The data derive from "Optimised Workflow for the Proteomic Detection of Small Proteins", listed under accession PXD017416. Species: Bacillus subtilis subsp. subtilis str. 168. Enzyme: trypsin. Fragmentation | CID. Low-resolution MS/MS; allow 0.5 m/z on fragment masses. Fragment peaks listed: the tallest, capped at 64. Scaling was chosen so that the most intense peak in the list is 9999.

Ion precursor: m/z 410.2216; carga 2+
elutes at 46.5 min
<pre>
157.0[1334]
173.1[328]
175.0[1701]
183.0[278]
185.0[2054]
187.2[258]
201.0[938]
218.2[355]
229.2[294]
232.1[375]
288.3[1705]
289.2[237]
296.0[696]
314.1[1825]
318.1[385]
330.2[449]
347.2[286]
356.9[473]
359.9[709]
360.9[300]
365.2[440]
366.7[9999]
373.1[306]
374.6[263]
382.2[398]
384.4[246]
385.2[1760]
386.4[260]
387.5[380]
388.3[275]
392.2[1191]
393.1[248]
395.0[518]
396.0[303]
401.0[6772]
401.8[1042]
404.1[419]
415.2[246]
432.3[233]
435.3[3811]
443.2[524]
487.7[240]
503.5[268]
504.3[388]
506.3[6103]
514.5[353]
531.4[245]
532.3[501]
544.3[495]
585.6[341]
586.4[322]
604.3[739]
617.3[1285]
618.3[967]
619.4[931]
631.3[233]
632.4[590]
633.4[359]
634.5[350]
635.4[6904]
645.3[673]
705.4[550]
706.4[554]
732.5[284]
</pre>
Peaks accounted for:
  175.0 y1+ +R
  288.3 y2+ +L
  435.3 y3+ +F
  506.3 y4+ +A
  635.4 y5+ +E
  366.7 y6++ +P
  185.0 b2+ +SP
  314.1 b3+ +E
  385.2 b4+ +A
  532.3 b5+ +F
  645.3 b6+ +L
  157.0 a2+ or y1-H2O+
  617.3 y5-H2O+ or a6+
  401.0 prec-H2O++
Sequence: SPEAFLR
Confidence in the match: 99%
Other possibilities: none
PTMs: none; Chemical formula: C37H58N10O11; Calculated mass: 818.4287 Da; Error: -0.0 ppm; Matched intensity: 68%; Cleavages seen: 6 of 6; Species: Bacillus subtilis; Neutral mass: 818.429 Da